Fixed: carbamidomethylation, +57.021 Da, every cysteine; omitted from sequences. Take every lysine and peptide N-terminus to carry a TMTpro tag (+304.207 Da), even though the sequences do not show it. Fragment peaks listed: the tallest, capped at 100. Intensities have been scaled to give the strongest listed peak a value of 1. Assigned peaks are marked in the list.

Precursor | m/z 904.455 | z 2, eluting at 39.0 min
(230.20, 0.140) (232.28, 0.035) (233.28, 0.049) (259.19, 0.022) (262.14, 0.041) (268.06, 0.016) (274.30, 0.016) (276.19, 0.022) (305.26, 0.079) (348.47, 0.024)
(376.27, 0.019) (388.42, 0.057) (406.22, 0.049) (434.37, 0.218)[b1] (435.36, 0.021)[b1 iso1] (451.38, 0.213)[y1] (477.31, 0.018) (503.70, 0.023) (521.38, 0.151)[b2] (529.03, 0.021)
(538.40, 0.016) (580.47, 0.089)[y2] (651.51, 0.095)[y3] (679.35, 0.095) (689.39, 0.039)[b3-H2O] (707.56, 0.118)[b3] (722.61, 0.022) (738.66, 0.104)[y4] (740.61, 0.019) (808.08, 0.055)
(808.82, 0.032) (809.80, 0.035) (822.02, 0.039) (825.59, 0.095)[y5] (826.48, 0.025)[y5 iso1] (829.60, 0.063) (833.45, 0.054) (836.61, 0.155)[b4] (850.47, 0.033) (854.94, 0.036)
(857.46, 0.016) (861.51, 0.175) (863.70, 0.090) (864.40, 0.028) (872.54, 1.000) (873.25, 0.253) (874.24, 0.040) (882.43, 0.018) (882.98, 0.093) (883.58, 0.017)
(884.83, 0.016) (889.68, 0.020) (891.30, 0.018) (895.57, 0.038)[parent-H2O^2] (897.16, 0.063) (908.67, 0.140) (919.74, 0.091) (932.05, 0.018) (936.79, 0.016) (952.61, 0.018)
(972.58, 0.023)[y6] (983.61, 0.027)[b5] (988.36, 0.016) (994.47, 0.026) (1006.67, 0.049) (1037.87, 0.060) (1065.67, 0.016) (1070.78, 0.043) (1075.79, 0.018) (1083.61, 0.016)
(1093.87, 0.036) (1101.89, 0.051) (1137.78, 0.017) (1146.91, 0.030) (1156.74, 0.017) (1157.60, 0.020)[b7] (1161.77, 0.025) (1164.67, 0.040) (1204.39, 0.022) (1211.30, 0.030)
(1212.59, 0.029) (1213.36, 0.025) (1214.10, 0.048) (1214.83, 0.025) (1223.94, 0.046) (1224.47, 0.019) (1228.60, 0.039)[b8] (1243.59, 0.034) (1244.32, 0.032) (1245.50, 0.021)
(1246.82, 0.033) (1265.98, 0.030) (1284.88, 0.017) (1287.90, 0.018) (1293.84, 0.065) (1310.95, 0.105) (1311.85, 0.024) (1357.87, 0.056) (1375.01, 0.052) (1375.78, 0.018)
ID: ESWEM[Oxidation]SSAEK - 0.99
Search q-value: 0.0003
Source protein: Peptidyl-prolyl cis-trans isomerase FKBP4 (Fkbp4, P30416)
Location: 257-266
Residues whose order the peaks leave open: none

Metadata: Derived from Mus musculus. Cryopulverized cerebellum lysed by sonication, DTT/CAA, SP3 cleanup and on-bead Trypsin/LysC digestion; TMTpro labeling and high pH reverse phase fractionation; EASY-nLC 1200, 50 cm EASY-Spray column, Orbitrap Eclipse with MS2, SPS-MS3 or RTS-MS3 acquisition. Experimental condition: material: cerebellum; tmt mix: wild type and Fmr1 knockout. Protease: trypsin. Fragmentation was carried out by HCD, with Orbitrap Eclipse as the instrument. The fragment scans are low resolution (about ±0.5 m/z).